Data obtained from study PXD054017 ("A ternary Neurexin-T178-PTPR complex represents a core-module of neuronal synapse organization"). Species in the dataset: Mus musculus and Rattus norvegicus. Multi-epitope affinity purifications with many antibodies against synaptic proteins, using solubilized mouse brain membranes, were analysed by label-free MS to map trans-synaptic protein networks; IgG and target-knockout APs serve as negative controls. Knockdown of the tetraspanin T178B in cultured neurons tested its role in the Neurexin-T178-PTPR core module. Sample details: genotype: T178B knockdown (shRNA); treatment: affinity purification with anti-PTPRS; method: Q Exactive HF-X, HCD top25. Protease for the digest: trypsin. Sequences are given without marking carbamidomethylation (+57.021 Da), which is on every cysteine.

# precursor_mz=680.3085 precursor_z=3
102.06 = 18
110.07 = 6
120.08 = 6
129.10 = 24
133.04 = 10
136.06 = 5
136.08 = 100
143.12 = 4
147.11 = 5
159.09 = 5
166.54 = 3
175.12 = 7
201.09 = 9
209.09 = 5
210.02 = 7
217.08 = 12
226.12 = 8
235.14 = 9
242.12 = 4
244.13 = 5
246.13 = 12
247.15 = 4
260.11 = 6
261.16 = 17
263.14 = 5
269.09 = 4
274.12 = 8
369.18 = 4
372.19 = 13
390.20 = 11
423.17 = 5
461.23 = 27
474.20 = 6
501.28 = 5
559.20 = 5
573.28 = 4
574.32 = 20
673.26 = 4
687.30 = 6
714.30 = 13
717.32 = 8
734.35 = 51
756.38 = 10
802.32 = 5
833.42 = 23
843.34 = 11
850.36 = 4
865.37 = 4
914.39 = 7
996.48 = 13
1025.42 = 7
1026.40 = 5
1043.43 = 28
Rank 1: [Formyl]-NVDKNDEAEYVCIAENK
Reliability: 0.85
Not ruled out: nothing close
Modifications: formylation on the N-terminus
Molecular formula: C84H131N23O34S
Mass error: +4.3 ppm
Backbone bonds with an ion: 12 of 16
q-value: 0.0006
Neutral mass: 2037.904 Da
Peak annotations: {"y1 +K": 147.11, "y2 +N": 261.16, "y3 +E": 390.20, "y4 +A": 461.23, "y5 +I": 574.32, "y6 +C": 734.35, "y7 +V": 833.42, "y8 +Y": 996.48, "b2 +[Formyl]-NV": 242.12, "b6": 714.30, "b7 +E": 843.34, "b8 +A": 914.39, "b9 +E": 1043.43, "y1-H2O": 129.10, "y2-NH3": 244.13, "y3-H2O": 372.19, "y6-NH3": 717.32, "b9-H2O": 1025.42, "b9-NH3": 1026.40, "int. EA": 201.09, "int. YV-CO": 235.14, "int. CI-CO": 246.13, "int. VC": 260.11, "int. YV": 263.14, "int. CI": 274.12, "int. YVC": 423.17, "int. CIAE": 474.20, "E immonium": 102.06, "C(cam) immonium": 133.04, "Y immonium": 136.08}